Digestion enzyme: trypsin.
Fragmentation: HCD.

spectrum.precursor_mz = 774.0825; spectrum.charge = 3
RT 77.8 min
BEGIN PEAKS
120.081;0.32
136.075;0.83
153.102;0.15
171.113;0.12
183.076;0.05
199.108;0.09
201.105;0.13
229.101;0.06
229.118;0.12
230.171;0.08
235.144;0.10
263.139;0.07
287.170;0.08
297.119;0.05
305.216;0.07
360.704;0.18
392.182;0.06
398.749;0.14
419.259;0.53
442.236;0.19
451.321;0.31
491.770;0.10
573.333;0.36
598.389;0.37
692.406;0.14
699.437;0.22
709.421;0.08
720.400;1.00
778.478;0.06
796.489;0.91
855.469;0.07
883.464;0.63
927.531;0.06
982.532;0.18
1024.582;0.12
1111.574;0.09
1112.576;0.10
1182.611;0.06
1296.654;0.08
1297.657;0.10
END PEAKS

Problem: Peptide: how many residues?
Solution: Its length is 15 residues.

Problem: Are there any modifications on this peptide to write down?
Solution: Yes. On the peptide: a TMTpro tag on the N-terminus and a TMTpro tag on K15.

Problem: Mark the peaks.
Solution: y1 at 451.321 | y2 at 598.389 | y3 at 699.437 | y4 at 796.489 | y4²⁺ at 398.749 | y5 at 927.531 | y6 at 1024.582 | b1 at 419.259 | b3 at 573.333 | b4 at 720.400 | b5 at 883.464 | b6 at 982.532 | b7 at 1111.574 | b8 at 1182.611 | b9 at 1296.654 | y4-H2O at 778.478 | a4 at 692.406 | a5 at 855.469 | PT-CO internal at 171.113 | PT internal at 199.108 | PM-CO internal at 201.105 | PM internal at 229.101 | VE internal at 229.118 | YV-CO internal at 235.144 | YV internal at 263.139 | YVE internal at 392.182 | imm F at 120.081 | imm Y at 136.075 | cleaved tag at 305.216 | b7 iso1 at 1112.576 | b9 iso1 at 1297.657

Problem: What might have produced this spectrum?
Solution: [+304.2071]-NPGFYVEANPMPTFK[+304.2071] (99%)

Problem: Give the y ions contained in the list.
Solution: y1, y2, y3, y4, y5 and y6.

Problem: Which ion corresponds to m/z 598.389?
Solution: That peak, m/z 598.389, is y2: the last 2 residues (FK), charge 1+.

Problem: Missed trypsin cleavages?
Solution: It has none.

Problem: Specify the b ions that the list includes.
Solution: b1, b3, b4, b5, b6, b7, b8 and b9.